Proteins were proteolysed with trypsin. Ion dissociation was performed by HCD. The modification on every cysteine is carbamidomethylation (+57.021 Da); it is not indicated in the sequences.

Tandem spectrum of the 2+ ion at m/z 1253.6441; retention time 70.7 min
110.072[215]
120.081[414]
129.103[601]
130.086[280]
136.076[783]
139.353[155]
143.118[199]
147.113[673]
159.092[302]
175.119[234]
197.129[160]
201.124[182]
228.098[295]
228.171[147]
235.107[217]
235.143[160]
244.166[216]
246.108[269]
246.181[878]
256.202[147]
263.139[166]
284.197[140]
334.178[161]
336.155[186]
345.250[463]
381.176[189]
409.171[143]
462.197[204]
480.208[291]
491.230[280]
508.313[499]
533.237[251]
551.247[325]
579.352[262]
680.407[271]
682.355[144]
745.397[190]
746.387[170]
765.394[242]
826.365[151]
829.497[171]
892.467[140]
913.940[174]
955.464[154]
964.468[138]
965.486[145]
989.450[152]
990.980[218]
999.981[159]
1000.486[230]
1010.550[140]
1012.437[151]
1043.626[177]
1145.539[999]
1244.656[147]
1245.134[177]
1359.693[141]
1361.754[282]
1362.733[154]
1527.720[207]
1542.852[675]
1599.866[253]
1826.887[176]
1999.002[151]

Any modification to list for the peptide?
No modifications to list.

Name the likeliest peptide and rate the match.
SSAYAAFQYRPPSTWLTAYVVK
Assignment confidence: 99%

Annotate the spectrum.
F immonium at 120.081; y1-18 at 129.103; y1-17 at 130.086; Y immonium at 136.076; y1 at 147.113; W immonium at 159.092; b3-18 at 228.098; y2-18 at 228.171; internal AY at 235.107; internal YV-28 at 235.143; b3 at 246.108; y2 at 246.181; internal YV at 263.139; internal AYV at 334.178; internal TAY at 336.155; y3 at 345.250; a4 at 381.176; b4 at 409.171; b5-18 at 462.197; b5 at 480.208; y4 at 508.313; b6-18 at 533.237; b6 at 551.247; y5 at 579.352; y6 at 680.407; internal PPSTWL at 682.355; b8 at 826.365; b16(2+) at 913.940; b17-18(2+) at 955.464; b17(2+) at 964.468; b9 at 989.450; b18-18(2+) at 990.980; b18(2+) at 999.981; b18(2+) isotope at 1000.486; b10 at 1145.539; p-17(2+) at 1245.134; y12 at 1361.754; b14 at 1527.720; b16 at 1826.887

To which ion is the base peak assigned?
The ion b10 gives the peak at m/z 1145.539; it corresponds to the first 10 residues (SSAYAAFQYR), charge 1+.

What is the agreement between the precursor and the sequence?
Calculated m/z 1253.6419 implies an error of +1.8 ppm.

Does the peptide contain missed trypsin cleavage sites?
None present.

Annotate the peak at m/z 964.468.
Peak m/z 964.468 -> b17(2+): the first 17 residues (SSAYAAFQYRPPSTWLT), charge 2+.